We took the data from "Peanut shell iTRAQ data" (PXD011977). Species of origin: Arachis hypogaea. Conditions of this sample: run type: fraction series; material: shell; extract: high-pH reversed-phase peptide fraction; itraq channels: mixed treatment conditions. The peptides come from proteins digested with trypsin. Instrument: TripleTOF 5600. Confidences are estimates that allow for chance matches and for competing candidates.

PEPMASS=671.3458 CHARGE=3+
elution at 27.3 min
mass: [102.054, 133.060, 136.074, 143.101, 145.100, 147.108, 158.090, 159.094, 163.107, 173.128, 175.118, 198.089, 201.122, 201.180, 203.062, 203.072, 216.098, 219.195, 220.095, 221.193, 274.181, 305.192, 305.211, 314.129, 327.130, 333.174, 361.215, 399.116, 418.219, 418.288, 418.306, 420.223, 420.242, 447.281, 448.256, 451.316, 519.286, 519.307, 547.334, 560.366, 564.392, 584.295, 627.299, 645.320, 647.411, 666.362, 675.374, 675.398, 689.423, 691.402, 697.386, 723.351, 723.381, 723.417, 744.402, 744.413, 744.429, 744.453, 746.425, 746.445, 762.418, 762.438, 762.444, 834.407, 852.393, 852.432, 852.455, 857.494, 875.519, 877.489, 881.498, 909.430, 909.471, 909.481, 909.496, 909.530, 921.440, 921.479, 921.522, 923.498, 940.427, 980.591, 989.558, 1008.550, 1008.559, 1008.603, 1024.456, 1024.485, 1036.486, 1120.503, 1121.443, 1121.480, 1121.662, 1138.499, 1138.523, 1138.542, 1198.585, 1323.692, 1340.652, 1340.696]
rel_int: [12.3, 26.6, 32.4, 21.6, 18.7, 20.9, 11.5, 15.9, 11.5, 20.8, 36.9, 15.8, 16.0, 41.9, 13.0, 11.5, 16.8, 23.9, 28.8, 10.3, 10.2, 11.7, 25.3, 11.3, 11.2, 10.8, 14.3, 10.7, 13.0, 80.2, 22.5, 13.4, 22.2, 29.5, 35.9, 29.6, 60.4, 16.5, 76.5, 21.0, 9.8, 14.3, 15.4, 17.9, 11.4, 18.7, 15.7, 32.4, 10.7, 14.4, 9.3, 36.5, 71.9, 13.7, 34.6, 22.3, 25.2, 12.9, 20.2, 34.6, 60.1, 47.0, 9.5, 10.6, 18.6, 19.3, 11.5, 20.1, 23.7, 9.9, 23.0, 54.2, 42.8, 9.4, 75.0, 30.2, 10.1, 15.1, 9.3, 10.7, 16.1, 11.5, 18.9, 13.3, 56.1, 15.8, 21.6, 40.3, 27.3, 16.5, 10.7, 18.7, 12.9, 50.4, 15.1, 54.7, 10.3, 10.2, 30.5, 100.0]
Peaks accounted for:
102.054 E immonium
158.090 y(1)-17
175.118 y(1)
305.211 whole tag
361.215 y(3)
448.256 y(4)
519.286 y(5)
547.334 b(2)
647.411 a(3)
666.362 y(6)
675.398 b(3)
723.381 y(7)
744.413 b(4)-18
762.438 b(4)
834.407 y(8)-18
852.432 y(8)
857.494 b(5)-18
875.519 b(5)
909.430 y(9)
989.558 b(6)
1120.503 y(11)-17
Assignment: [+304.2054]-LEQSLNNGEGFASSVR (99%)
PTMs: an iTRAQ 8-plex tag on the N-terminus
Theoretical neutral mass: 2011.0277 Da
Precursor mass error: -6.0 ppm
Matched intensity: 26%
Cleavages seen: 13 of 15
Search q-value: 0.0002
Precursor neutral mass: 2011.016 Da
Residues the ladder does not order: L1-E2, S14-V15